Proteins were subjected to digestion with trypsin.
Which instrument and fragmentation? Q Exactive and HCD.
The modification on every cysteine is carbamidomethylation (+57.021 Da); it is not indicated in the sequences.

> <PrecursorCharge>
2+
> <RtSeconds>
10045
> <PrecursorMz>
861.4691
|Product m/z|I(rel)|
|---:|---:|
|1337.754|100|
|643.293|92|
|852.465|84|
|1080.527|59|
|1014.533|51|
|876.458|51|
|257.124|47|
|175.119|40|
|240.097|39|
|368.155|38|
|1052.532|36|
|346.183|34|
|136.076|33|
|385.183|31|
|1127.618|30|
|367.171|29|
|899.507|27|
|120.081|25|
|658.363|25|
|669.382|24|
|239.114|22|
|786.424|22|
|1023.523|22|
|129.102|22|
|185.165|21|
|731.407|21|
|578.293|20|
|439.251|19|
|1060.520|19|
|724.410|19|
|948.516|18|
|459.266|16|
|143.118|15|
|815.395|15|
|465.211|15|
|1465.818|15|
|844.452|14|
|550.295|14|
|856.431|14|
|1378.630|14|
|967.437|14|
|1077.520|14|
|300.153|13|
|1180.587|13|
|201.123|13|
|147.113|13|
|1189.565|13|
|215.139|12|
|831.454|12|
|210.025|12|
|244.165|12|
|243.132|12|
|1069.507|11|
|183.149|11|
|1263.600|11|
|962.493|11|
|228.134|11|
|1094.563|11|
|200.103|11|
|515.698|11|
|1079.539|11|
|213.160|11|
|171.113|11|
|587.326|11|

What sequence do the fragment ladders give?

A precursor at m/z 861.4691 with charge 2+ means a neutral mass of 1720.924 Da.

y ions read from the C-terminal end; the starting point is water plus a proton (19.018):
y1 175.119: +156.101 = R
y? 346.183: +171.064 = maybe G + N; order not shown
y? 459.266: +113.083 = L/I
y? 587.326: +128.060 = Q
y? 658.363: +71.037 = A
y? 786.424: +128.061 = Q
y? 899.507: +113.083 = L/I
y? 1014.533: +115.026 = D
y? 1127.618: +113.085 = L/I
y? 1337.754: +210.136 = maybe L/I + P; order not shown
y? 1465.818: +128.064 = Q
Between the last y ion and the whole peptide (MH+): 256.11 = maybe Q + Q

b ladder, starting at 1.007 for a proton, read from the N-terminus:
b2 257.124: +256.117 = maybe Q + Q
b3 385.183: +128.059 = Q

Putting the steps together: {256.117}Q{210.136}LDLQAQL{171.064}R. This is not a full sequence. Read L as L or I.

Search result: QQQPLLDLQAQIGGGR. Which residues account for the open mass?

256.117 = QQ (calculated 256.117)
210.136 = PL (calculated 210.137)
171.064 = GGG (calculated 171.064)
The whole peptide comes to 1720.922 Da, against 1720.924 measured.

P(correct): 99%
Explained peaks:
1337.754 → y13
852.465 → parent-H2O^2
1014.533 → y10
257.124 → b2
175.119 → y1
240.097 → b2-NH3
368.155 → b3-NH3
346.183 → y4
385.183 → b3
1127.618 → y11
367.171 → b3-H2O
899.507 → y9
658.363 → y7
669.382 → y13^2
239.114 → b2-H2O
786.424 → y8
578.293 → b5-NH3
724.410 → y14-H2O^2
459.266 → y5
143.118 → internal IG-CO
465.211 → b4-NH3
1465.818 → y14
228.134 → internal IGG
200.103 → internal QA
171.113 → internal IG
587.326 → y6